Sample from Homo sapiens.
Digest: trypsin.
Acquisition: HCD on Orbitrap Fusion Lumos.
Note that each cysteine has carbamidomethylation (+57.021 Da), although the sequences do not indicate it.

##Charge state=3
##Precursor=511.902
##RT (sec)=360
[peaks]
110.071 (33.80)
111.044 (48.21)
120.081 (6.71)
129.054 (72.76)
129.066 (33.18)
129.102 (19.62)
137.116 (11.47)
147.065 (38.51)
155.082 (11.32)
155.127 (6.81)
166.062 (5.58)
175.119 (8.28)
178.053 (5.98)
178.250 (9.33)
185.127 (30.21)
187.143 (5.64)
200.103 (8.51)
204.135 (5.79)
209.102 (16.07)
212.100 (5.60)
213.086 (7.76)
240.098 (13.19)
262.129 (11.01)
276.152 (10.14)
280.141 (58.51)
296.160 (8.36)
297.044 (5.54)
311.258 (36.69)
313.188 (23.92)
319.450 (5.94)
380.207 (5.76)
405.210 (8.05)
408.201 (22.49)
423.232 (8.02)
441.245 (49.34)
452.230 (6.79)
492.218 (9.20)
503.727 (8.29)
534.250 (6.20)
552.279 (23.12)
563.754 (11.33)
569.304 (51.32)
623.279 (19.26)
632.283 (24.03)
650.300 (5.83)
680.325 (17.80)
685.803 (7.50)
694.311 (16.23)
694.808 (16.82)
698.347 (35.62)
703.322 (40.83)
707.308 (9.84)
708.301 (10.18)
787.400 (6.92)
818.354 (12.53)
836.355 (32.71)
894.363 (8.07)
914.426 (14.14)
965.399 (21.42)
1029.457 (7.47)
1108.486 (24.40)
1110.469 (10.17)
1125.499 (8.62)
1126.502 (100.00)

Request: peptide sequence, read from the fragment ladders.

The precursor sits at m/z 511.902 with charge 3+, so the neutral mass is 1532.684 Da.

The y ions, taken from the C-terminus, build up from water plus a proton (19.018):
y1 185.127: +166.109 = R(+10.01)
y2 313.188: +128.061 = Q
y3 441.245: +128.057 = Q
y4 569.304: +128.059 = Q
y5 698.347: +129.043 = E
y7 914.426: +216.079 = a gap that may be D + T, or E + S (this step gives no order)
y8 1029.457: +115.031 = D
y9 1126.502: +97.045 = P
How far from the last y ion to MH+? 407.19 = a gap of unknown composition

Series: b; read from: N-terminus; start: a proton (1.007):
b(n) 129.066: +128.059 = a gap that may be Q, or A + G (this step gives no order)
b(n) 200.103: +71.037 = A
b(n) 408.201: +208.098 = a gap that may be A + H (this step gives no order)
b(n) 707.308: +299.107 = a gap of unknown composition
b(n) 836.355: +129.047 = E
b(n) 965.399: +129.044 = E

b 707.308 plus y 914.426 differs from the neutral mass plus two protons by 87.04 = S

These steps get as far as [128.059 Da]A[208.098 Da]PDSEEQQQR(+10), leaving the gaps open.

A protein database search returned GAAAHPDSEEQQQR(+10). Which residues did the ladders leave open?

The gap of 128.059 is GA, calculated 128.059.
The gap of 208.098 is AH, calculated 208.096.
Whole peptide: calculated 1532.684 Da, measured 1532.684.

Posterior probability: 99%
Matched peaks:
110.071 → imm. H
129.066 → b2
185.127 → y1
200.103 → b3
209.102 → internal AH
213.086 → internal PD
280.141 → internal AAH
296.160 → y2-NH3
313.188 → y2
380.207 → a5
408.201 → b5
423.232 → y3-H2O
441.245 → y3
552.279 → y4-NH3
563.754 → y9(2+)
569.304 → y4
623.279 → y10-H2O(2+)
632.283 → y10(2+)
694.311 → y12-H2O(2+)
694.808 → y12-NH3(2+)
698.347 → y5
703.322 → y12(2+)
707.308 → b8
818.354 → b9-H2O
836.355 → b9
914.426 → y7
965.399 → b10
1029.457 → y8
1108.486 → y9-H2O
1126.502 → y9